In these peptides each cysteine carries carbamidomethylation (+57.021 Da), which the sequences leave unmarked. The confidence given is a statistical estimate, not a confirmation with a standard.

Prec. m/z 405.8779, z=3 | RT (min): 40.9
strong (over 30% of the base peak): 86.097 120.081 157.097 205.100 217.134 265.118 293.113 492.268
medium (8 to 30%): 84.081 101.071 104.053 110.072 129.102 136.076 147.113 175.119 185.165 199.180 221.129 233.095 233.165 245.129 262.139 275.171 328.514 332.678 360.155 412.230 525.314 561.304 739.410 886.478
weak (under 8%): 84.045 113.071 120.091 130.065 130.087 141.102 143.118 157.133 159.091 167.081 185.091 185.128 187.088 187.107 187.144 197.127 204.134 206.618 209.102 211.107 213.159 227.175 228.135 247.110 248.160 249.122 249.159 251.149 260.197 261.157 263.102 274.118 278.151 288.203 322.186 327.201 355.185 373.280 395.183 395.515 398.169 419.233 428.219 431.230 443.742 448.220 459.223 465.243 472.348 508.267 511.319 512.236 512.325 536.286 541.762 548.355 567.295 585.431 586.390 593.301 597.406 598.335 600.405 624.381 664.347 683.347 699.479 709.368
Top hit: TMPFDVLHAGK (99%)
Mods: none | Calculated mass: 1214.6118 Da | Precursor mass error: +0.1 ppm | Organism: Psylliodes chrysocephalus | Measured neutral mass: 1214.612 Da | Stretches of unproven order: T1-M2
Fragment ions:
* 205.100 = a2
* 86.097 = L/I immonium
* 120.081 = F immonium
* 492.268 = y9^2
* 328.514 = y9^3
* 739.410 = y7
* 147.113 = y1
* 886.478 = y8
* 360.155 = internal PFD
* 412.230 = y4
* 129.102 = y1-H2O
* 233.095 = b2
* 275.171 = y3
* 110.072 = H immonium
* 104.053 = M immonium
* 84.081 = K-NH3 immonium
* 525.314 = y5
* 624.381 = y6
* 130.087 = y1-NH3
* 204.134 = y2
* 187.107 = y2-NH3
* 443.742 = y8^2
* 459.223 = internal PFDV
* 465.243 = internal DVLH
* 709.368 = internal PFDVLH
* 206.618 = y4^2
* 322.186 = internal LHA

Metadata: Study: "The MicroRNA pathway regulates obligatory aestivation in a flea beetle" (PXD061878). Species: Psylliodes chrysocephalus. Sample details: material: whole body, adult females (pool of 4). Digestion enzyme: trypsin. Setup: Q Exactive, HCD.